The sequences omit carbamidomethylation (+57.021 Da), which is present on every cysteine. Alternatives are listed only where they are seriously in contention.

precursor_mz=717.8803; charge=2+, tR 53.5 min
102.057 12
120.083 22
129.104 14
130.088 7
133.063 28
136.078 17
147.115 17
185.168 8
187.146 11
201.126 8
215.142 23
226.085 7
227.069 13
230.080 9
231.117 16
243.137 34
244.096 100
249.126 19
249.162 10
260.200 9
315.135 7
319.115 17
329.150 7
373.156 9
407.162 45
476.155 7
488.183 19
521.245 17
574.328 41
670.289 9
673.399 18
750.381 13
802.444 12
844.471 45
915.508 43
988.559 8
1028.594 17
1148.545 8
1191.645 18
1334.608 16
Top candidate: DQYIAPLIMENK (0.99)
Mods: none | Formula: C64H103N15O20S | Calculated mass: 1433.7225 Da | Precursor mass error: +16.4 ppm | Explained intensity: 47% | Cleavages seen: 6 of 11 | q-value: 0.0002 | Neutral mass: 1433.746 Da | Order not fixed by the main ion series: D1-Q2, P6-I8, M9-N11
Annotated peaks: {"imm E": 102.057, "y1-H2O": 129.104, "y1-NH3": 130.088, "imm Y": 136.078, "y1": 147.115, "b2-H2O": 226.085, "b2-NH3": 227.069, "b2": 244.096, "b3": 407.162, "y4": 521.245, "y7": 844.471, "y8": 915.508, "y9": 1028.594}

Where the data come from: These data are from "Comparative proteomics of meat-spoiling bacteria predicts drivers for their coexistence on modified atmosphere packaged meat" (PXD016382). Digest: trypsin. Tandem mass spectra were obtained on Q Exactive HF-X by means of HCD fragmentation.